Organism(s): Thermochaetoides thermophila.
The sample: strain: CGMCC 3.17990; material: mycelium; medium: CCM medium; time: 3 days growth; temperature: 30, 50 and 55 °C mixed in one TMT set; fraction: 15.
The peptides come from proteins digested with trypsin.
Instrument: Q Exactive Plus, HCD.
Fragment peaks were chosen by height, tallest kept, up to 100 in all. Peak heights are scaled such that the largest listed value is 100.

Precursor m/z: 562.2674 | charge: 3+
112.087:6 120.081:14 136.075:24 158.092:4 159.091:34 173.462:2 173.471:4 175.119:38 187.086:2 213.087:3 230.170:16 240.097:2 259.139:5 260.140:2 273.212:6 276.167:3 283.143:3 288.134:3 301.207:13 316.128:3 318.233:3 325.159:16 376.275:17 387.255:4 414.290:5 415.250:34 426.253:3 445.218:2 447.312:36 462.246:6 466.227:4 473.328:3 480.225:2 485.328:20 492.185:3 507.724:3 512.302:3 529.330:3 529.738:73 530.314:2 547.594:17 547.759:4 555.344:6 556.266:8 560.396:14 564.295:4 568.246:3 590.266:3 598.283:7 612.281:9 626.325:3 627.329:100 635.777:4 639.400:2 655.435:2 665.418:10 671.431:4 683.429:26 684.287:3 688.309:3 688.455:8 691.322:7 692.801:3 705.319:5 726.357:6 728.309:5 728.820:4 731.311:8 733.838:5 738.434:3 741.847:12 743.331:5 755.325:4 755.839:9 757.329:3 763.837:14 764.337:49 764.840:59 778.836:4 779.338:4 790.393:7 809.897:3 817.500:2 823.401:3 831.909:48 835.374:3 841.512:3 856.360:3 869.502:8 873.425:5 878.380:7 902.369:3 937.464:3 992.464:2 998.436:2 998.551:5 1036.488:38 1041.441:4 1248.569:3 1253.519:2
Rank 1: [TMT6plex]-ANPDYFYTWTR and a sodium ion in place of a proton (+21.982 Da), position not fixed by the fragments
Estimated confidence: 90%
Organism: Chaetomium thermophilum
Precursor neutral mass: 1683.780 Da
Ion assignments: 175.119: y1+ | 1036.488: y7+ | 159.091: immonium W | 415.250: b2+ | 136.075: immonium Y | 230.170: intact tag | 120.081: immonium F | 301.207: b1+ | 556.266: p-H2O+++ | 726.357: y5+ | 273.212: a1+ | 462.246: y3+ | 112.087: immonium R-NH3 | 259.139: y2-NH3+ | 873.425: y6+ | 158.092: y1-NH3+ | 387.255: a2+ | 635.777: y9++ | 692.801: y10++ | 276.167: y2+ | 684.287: y10-NH3++ | 512.302: b3+ | 445.218: y3-NH3+ | 1253.519: y9-NH3+